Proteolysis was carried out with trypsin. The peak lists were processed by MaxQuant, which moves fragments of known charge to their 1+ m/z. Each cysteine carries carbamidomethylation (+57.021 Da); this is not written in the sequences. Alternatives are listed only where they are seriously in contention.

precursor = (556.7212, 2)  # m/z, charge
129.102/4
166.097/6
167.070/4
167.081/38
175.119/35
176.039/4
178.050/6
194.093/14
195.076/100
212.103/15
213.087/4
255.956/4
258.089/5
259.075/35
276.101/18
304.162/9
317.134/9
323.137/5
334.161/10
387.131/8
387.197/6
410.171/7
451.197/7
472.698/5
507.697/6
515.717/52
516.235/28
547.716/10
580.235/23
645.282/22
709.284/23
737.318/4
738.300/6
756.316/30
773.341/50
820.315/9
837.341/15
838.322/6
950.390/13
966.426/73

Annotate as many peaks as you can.
175.119 → y1 +R
304.162 → y2 +E
451.197 → y3 +M(ox)
580.235 → y4 +E
709.284 → y5 +E
837.341 → y6 +Q
276.101 → b2 +QM(ox)
387.197 → y3-CH4SO
645.282 → y5-CH4SO
773.341 → y6-CH4SO
820.315 → y6-NH3
410.171 → y6-H2O²⁺
212.103 → b2-CH4SO
258.089 → b2-H2O
259.075 → b2-NH3
387.131 → b3-NH3
547.716 → prec-H2O²⁺

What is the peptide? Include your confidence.
#1 QM(ox)QEEM(ox)ER (prob. 99%)

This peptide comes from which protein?
Moesin/ezrin/radixin homolog 1 (LOC118268601, A0A9R0EC60, Spodoptera frugiperda), residues 364 to 371; number of other genes with the same peptide: 4.

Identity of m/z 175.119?
m/z 175.119 = y1; the last residue (R), charge 1+.

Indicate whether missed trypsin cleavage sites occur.
None.